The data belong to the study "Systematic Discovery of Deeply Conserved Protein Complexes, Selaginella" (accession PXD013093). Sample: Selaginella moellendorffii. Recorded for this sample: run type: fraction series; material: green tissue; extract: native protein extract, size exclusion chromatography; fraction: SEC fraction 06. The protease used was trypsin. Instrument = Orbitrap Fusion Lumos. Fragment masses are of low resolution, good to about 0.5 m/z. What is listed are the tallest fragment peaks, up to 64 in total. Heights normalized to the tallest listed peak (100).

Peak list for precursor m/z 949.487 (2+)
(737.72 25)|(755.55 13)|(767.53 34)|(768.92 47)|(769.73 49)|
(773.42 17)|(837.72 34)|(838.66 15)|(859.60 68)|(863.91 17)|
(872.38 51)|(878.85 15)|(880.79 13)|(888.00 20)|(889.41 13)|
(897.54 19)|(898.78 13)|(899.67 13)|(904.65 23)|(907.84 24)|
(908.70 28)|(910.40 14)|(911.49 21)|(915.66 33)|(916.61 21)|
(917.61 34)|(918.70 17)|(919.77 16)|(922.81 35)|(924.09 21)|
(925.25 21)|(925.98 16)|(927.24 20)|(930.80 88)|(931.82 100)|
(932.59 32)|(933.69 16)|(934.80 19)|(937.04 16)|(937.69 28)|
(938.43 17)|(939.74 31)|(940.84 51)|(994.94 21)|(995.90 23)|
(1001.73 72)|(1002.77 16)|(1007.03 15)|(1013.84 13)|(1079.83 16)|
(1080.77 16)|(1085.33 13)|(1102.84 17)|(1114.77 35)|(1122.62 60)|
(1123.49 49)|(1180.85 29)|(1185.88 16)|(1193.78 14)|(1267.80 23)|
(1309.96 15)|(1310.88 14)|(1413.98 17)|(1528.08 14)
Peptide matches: {"QSGVLNNALAAGQEQLER": "very likely"}
Matched intensity: 24%; Measured neutral mass: 1896.959 Da; Residues the ladder does not order: Q1-L5, G12-R18
Fragment ions: 859.60 -> y7; 930.80 -> y8 +A; 1001.73 -> y9 +A; 1114.77 -> y10 +L; 1185.88 -> y11 +A; 1413.98 -> y13 +NN; 897.54 -> b9; 767.53 -> b8-NH3; 940.84 -> p-H2O(2+); 1002.77 -> y9 13C